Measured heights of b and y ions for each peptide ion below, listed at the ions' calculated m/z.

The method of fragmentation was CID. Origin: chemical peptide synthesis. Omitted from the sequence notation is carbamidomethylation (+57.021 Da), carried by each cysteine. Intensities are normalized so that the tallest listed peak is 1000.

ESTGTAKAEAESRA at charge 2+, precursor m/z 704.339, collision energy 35
(733.348 : 1000) = y7
(861.442 : 636) = y8
(639.818 : 606) = y13^2
(659.815 : 515) = b13^2
(932.480 : 394) = y9
(596.302 : 379) = y12^2
(662.310 : 379) = y6
(333.188 : 303) = y3
(533.268 : 273) = y5
(545.778 : 242) = y11^2
(675.331 : 106) = b7
(746.368 : 91) = b8
(875.411 : 91) = b9
(1075.490 : 91) = b11
(547.236 : 76) = b6
(1033.527 : 76) = y10
(431.225 : 61) = y8^2
(462.231 : 61) = y4
(246.156 : 30) = y2
(538.249 : 30) = b11^2
(581.765 : 30) = b12^2
(946.448 : 30) = b10
(1090.549 : 30) = y11
(1191.596 : 30) = y12
(375.151 : 15) = b4
(517.267 : 15) = y10^2
(1162.522 : 15) = b12

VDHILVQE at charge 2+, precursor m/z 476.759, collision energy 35
(805.457 : 1000) = b7
(677.398 : 900) = b6
(403.232 : 600) = b7^2
(276.119 : 360) = y2
(578.330 : 330) = b5
(148.060 : 240) = y1
(375.187 : 190) = y3
(465.246 : 90) = b4
(488.271 : 40) = y4
(339.203 : 30) = b6^2
(352.162 : 30) = b3
(601.356 : 20) = y5

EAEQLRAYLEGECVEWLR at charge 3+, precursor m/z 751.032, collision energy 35
(603.325 : 1000) = y4
(474.282 : 780) = y3
(889.407 : 740) = b15^2
(862.424 : 710) = y6
(1038.988 : 550) = b17^2
(1048.488 : 540) = y8
(695.336 : 500) = b12^2
(702.393 : 480) = y5
(824.885 : 450) = b14^2
(982.446 : 410) = b16^2
(602.304 : 330) = b10^2
(961.474 : 270) = b8
(775.351 : 240) = b13^2
(1177.531 : 230) = y9
(524.748 : 220) = y8^2
(1074.558 : 220) = b9
(288.203 : 210) = y2
(840.912 : 210) = y13^2
(431.716 : 190) = y6^2
(1026.004 : 180) = y16^2
(1203.600 : 180) = b10
(589.269 : 170) = y9^2
(991.467 : 160) = y7
(645.811 : 150) = y10^2
(727.373 : 140) = b6
(630.815 : 120) = b11^2
(537.783 : 110) = b9^2
(897.454 : 110) = y14^2
(458.188 : 80) = b4
(481.241 : 80) = b8^2
(798.410 : 70) = b7
(496.237 : 60) = y7^2
(1389.664 : 60) = b12
(571.272 : 50) = b5
(1290.615 : 50) = y10
(762.861 : 40) = y12^2
(1061.523 : 40) = y17^2
(1260.622 : 40) = b11
(330.130 : 20) = b3

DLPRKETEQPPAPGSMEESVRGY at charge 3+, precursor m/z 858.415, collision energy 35
(738.843 : 1000) = y14^2
(739.410 : 830) = b6
(1097.559 : 550) = b9
(1211.536 : 500) = y11
(681.854 : 370) = b12^2
(606.272 : 350) = y11^2
(840.457 : 240) = b7
(996.970 : 140) = b18^2
(1379.626 : 130) = y13
(1362.701 : 100) = b12
(710.347 : 90) = y6
(839.389 : 90) = y7
(969.500 : 90) = b8
(970.430 : 90) = y8
(1476.679 : 90) = y14
(982.439 : 80) = y18^2
(581.304 : 70) = y5
(597.809 : 70) = b10^2
(1114.483 : 60) = y10
(730.381 : 50) = b13^2
(758.891 : 50) = b14^2
(802.872 : 50) = y15^2
(1057.462 : 50) = y9
(1282.573 : 50) = y12
(690.317 : 40) = y13^2
(932.449 : 40) = b17^2
(549.283 : 30) = b9^2
(610.367 : 30) = b5
(641.790 : 30) = y12^2
(867.928 : 30) = b16^2
(1173.063 : 30) = y21^2
(395.204 : 20) = y3
(494.272 : 20) = y4
(646.336 : 20) = b11^2
(1046.486 : 20) = y19^2
(1090.020 : 20) = b20^2
(1194.611 : 20) = b10
(482.272 : 10) = b4
(485.254 : 10) = b8^2
(1040.486 : 10) = b19^2
(1124.537 : 10) = y20^2

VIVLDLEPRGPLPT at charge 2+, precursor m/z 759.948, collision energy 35
(737.430 : 1000) = y7
(700.419 : 520) = b13^2
(782.466 : 340) = b7
(1302.778 : 340) = b12
(866.473 : 250) = y8
(653.423 : 220) = b6
(1094.584 : 180) = y10
(540.339 : 130) = b5
(979.557 : 110) = y9
(1035.620 : 90) = b9
(1207.668 : 80) = y11
(651.893 : 60) = b12^2
(312.228 : 50) = b3
(640.378 : 50) = y6
(604.338 : 40) = y11^2
(217.118 : 30) = y2
(425.312 : 30) = b4
(484.277 : 30) = y5
(710.414 : 30) = y13^2
(1306.737 : 30) = y12
(427.255 : 20) = y4
(595.351 : 20) = b11^2
(879.519 : 20) = b8
(1092.641 : 20) = b10
(1189.694 : 10) = b11